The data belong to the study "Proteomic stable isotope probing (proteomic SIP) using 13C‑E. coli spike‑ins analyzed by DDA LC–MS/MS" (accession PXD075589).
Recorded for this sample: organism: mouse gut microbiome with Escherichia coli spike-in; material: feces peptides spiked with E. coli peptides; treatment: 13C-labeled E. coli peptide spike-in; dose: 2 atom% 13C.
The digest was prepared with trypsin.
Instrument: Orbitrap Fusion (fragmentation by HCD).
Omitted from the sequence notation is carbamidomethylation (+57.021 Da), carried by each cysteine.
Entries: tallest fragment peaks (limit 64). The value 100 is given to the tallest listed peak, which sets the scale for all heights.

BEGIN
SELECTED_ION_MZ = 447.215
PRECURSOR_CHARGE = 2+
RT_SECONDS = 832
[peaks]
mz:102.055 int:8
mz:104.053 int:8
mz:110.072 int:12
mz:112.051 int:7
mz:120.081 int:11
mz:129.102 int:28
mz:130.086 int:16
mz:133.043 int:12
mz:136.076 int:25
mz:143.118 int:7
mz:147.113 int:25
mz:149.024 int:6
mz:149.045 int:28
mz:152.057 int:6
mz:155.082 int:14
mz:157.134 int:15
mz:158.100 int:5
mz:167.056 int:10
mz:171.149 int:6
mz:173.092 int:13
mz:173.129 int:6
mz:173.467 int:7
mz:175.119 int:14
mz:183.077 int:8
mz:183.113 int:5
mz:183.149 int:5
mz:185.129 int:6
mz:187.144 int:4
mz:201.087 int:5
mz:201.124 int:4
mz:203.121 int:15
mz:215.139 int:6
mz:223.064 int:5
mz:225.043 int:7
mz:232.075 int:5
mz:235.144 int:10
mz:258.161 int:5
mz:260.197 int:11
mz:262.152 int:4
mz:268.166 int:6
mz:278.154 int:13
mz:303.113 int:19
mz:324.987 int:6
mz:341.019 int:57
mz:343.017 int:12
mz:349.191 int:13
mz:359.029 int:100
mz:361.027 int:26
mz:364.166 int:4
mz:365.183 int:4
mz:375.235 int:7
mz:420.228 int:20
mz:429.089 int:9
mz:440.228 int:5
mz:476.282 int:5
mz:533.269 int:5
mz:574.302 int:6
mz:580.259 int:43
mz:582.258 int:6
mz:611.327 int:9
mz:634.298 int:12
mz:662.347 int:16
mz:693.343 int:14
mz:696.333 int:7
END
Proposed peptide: AEICAAMK (prob. 0.99)
Theoretical neutral mass: 892.4147 Da; Explained intensity: 30%; Cleavages seen: 6 of 7; Peptide ends: one end was not made by the enzyme; Order not shown by the fragments: A1-E2
Fragment annotation:
  147.113 y1
  278.154 y2
  349.191 y3
  420.228 y4
  580.259 y5
  693.343 y6
  201.087 b2
  129.102 y1-H2O
  130.086 y1-NH3
  183.077 b2-H2O
  173.092 a2
  303.113 int CAA
  102.055 immonium E
  104.053 immonium M
  133.043 immonium C(cam)